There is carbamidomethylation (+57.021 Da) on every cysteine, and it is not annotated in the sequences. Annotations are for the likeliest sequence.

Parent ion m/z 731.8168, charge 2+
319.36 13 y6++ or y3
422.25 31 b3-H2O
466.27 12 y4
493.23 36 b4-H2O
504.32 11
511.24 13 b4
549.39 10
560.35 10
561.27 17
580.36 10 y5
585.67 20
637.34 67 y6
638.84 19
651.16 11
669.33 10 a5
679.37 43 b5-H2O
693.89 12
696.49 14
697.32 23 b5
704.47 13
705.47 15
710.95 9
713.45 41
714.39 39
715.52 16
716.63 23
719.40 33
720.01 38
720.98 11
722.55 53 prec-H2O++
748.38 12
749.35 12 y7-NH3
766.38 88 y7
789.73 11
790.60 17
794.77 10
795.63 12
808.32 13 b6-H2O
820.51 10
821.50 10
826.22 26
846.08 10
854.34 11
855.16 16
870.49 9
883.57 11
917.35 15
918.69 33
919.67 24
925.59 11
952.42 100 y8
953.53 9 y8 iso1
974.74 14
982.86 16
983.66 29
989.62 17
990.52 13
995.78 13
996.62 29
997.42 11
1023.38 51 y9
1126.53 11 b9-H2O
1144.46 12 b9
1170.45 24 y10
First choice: EYFAWEGNFN(+0.98)GK
Match probability: 95%
Modifications: deamidation on N10; Mass error: -0.7 ppm; Matched intensity: 46%; Cleavages seen: 8 of 11; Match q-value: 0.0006; Order not fixed by the main ion series: E1-Y2, N10-K12

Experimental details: Organism: Magallana gigas. The sample: material: gill mitochondria; extract: phosphoprotein-enriched mitochondrial proteins. Digestion protease: trypsin. Fragmentation: CID. Fragment m/z values are accurate only to about 0.5.